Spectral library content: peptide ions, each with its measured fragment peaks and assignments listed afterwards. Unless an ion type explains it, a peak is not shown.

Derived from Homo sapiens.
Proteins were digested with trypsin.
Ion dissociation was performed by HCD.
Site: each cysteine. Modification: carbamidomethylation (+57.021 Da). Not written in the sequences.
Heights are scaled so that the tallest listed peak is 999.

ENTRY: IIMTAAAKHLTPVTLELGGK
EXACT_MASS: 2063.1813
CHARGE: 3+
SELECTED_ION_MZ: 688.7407
m/z|INTENSITY|annotation
129.103|163|y(1)-H2O+
147.114|50|y(1)+
169.135|81|int. PV-CO
197.130|44|int. PV
199.182|999|a(2)+
200.141|38|int. AK
204.136|48|y(2)+
227.177|522|b(2)+
233.097|55|int. MT
244.130|38|y(3)-NH3+
261.158|141|y(3)+
286.125|55|int. MTA-H2O
298.179|35|int. TPV
304.136|38|int. MTA
315.168|52|int. TAAA
374.243|162|y(4)+
375.171|52|int. MTAA
457.275|160|y(9)++
459.270|42|b(4)+
503.284|75|y(5)+
540.306|41|int. PVTLE
576.340|39|b(11)++
616.371|53|y(6)+
632.870|59|y(12)++
696.926|43|y(13)++
717.420|183|y(7)+
732.434|39|y(14)++
767.958|103|y(15)++
803.476|130|y(16)++
816.486|64|y(8)+
844.998|40|y(17)-H2O++
854.000|296|y(17)++
910.516|121|y(18)-H2O++
913.542|547|y(9)+
919.522|804|y(18)++
976.062|111|y(19)++
1014.591|269|y(10)+
1127.681|145|y(11)+
1151.665|46|b(11)+
1264.737|226|y(12)+
Estimated probability: 99%